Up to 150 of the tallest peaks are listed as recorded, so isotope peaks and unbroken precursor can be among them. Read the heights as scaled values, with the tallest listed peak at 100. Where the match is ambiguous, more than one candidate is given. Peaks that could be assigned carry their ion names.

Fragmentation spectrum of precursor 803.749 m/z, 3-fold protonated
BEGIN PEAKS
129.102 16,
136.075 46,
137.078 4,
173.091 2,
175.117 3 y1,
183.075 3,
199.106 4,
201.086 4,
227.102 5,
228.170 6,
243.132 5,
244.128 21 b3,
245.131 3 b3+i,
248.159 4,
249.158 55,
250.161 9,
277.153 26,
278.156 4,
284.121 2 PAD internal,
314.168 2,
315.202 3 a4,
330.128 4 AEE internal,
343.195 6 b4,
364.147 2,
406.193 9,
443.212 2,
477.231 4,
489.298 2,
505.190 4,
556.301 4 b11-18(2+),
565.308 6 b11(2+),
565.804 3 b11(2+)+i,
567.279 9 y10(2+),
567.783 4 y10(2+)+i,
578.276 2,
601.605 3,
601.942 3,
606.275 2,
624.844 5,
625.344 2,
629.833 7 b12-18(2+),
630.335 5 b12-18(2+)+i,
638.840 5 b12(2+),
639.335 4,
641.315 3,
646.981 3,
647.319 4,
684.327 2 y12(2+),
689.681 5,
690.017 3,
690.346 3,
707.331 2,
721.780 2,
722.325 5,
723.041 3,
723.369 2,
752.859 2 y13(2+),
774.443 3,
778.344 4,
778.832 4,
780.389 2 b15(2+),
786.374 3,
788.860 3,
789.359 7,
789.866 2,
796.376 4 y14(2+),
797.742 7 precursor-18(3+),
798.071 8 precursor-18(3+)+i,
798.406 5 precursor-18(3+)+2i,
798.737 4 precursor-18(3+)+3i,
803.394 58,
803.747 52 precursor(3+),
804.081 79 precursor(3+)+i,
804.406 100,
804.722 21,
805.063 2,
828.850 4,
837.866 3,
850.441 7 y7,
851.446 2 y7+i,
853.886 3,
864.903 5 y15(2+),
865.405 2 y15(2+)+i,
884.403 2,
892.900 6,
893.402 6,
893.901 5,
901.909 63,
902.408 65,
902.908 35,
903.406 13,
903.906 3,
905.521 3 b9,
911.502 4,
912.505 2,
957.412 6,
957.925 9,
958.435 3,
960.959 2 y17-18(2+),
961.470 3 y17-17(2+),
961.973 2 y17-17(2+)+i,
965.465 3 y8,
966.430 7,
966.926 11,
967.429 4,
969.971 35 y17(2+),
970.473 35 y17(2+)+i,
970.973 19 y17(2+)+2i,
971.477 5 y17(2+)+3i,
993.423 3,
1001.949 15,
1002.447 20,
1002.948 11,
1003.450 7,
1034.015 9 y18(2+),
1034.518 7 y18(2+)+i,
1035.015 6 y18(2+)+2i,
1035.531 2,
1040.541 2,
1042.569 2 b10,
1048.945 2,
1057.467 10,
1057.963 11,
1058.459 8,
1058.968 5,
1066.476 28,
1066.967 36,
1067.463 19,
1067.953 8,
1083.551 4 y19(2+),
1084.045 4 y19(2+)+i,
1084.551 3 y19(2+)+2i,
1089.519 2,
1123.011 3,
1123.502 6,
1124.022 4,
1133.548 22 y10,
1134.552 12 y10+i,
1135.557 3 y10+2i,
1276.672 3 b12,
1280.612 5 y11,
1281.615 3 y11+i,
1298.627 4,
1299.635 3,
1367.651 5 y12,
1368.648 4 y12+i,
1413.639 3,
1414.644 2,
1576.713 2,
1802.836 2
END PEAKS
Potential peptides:
  SGVVKPLHSHSFPADKAEEAFR | 0.99
Modifications: none
Calculated mass: 2408.2237 Da
Bond coverage: 12 of 21
Protein's organism: Caenorhabditis elegans
Neutral mass: 2408.225 Da

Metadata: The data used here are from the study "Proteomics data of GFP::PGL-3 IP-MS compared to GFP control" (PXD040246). The sample is from Caenorhabditis elegans. The sample: material: embryos; treatment: heat stress (26 °C); extract: GFP-Trap immunoprecipitation. Proteolysis: trypsin. Which instrument and fragmentation? Orbitrap Exploris 480 and HCD.